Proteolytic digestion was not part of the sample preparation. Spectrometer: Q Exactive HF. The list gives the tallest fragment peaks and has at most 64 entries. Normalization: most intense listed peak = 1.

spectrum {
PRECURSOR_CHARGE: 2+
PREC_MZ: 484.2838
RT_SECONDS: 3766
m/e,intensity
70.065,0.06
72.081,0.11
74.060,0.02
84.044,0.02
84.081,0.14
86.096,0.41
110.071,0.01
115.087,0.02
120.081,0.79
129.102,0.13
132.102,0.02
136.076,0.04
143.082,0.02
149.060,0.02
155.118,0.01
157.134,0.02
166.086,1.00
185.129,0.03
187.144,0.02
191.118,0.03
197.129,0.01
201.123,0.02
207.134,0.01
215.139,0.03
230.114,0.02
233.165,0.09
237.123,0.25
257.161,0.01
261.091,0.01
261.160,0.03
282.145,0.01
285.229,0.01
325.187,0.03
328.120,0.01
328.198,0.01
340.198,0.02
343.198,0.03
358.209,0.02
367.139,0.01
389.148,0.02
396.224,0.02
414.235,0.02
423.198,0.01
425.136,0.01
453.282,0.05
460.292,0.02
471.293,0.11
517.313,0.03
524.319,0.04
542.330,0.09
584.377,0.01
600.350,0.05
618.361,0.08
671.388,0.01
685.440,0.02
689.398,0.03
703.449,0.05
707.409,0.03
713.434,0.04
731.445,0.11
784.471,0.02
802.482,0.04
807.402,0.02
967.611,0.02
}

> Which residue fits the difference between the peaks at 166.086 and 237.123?
The separation is 71.037, consistent with alanine (A) at residue mass 71.037.

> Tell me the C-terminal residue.
F, phenylalanine.

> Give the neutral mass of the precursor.
In daltons, 966.553, from (m/z − 1.00728) × 2.

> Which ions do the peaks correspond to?
y1: 166.09
y2: 237.12
y7: 707.41
b2: 261.16
b5: 517.31
b6: 618.36
b7: 731.45
b8: 802.48
y7-18: 689.40
b6-18: 600.35
b7-18: 713.43
b8-18: 784.47
a2: 233.17
a7: 703.45
int LA-28: 157.13
int LA: 185.13
int TL-28: 187.14
int TL-18: 197.13
int TL: 215.14
int GAT: 230.11
int KGA: 257.16
int GATL: 343.20
int KGAT: 358.21
T immonium: 74.06
K-17 immonium: 84.08
L/I immonium: 86.10
F immonium: 120.08

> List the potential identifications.
FLKGATLAF (confident)

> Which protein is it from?
Quinone oxidoreductase-like protein 1 (CRYZL1, O95825, Homo sapiens), residues 276 to 284.